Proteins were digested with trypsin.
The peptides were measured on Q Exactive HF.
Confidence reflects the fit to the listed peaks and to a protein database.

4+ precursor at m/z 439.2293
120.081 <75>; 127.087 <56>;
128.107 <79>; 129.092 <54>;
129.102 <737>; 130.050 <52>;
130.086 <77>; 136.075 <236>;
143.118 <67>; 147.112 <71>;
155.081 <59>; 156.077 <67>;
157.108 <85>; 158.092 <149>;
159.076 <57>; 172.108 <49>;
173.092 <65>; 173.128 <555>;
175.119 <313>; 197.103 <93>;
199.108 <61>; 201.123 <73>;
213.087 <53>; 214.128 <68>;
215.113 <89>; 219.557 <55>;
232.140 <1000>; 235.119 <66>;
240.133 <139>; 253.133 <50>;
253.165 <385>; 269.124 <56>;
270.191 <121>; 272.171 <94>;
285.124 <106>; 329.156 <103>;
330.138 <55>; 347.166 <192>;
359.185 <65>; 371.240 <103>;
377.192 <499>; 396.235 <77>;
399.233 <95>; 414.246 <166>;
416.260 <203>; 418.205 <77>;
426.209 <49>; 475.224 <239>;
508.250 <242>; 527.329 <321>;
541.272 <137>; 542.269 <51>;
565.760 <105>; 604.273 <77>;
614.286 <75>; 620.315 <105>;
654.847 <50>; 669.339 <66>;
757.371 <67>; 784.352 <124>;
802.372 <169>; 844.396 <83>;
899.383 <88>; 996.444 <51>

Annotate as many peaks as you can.
175.119: y1
232.140: y2
347.166: y3
418.205: y4
475.224: y5
604.273: y6
802.372: y8
508.250: y10(2+)
565.760: y11(2+)
614.286: y12(2+)
270.191: b2
399.233: b3
527.329: b4
157.108: y1-18
158.092: y1-17
214.128: y2-18
215.113: y2-17
329.156: y3-18
330.138: y3-17
784.352: y8-18
669.339: y13-18(2+)
253.165: b2-17
127.087: b2-17(2+)
371.240: a3
199.108: int PT
213.087: int PD
396.235: int REK-18
414.246: int REK
426.209: int PDGR

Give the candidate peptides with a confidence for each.
LREKPDGRPTEGADGR
Conf.: 99%